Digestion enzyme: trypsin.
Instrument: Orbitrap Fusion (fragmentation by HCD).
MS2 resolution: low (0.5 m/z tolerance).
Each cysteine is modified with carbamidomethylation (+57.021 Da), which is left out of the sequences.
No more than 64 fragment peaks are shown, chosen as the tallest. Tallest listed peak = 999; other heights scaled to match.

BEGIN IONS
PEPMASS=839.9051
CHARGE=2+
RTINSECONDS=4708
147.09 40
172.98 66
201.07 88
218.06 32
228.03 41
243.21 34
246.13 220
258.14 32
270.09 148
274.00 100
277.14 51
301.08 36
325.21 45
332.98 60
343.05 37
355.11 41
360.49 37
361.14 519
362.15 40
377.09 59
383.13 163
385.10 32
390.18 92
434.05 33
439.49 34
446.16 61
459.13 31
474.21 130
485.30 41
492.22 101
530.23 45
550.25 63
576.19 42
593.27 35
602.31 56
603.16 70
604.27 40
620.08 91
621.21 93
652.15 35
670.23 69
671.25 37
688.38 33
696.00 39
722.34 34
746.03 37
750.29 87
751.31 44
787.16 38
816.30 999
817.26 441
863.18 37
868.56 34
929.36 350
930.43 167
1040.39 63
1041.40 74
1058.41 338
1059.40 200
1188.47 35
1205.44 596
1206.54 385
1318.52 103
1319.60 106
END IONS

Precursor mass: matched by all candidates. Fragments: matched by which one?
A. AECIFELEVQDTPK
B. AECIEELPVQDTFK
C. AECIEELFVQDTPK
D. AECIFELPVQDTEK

D, that is, AECIFELPVQDTEK. b and y ions with a match: 14 for A, 8 for B, 7 for C and 17 for D.

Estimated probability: 99%
Fragment matches: y1 147.09 | y3 377.09 | y4 492.22 | y5 620.08 | y7 816.30 | y8 929.36 | y9 1058.41 | y10 1205.44 | y11 1318.52 | b2 201.07 | b3 361.14 | b4 474.21 | b5 621.21 | b6 750.29 | b7 863.18 | y2-H2O 258.14 | y5-H2O 602.31 | y9-H2O 1040.39 | y10-NH3 1188.47 | b3-H2O 343.05 | a2 172.98 | a3 332.98 | a4 446.16 | a5 593.27 | a6 722.34 | b3 M+1 362.15 | b6 M+1 751.31 | y7 M+1 817.26 | y8 M+1 930.43 | y10 M+1 1206.54 | y11 M+1 1319.60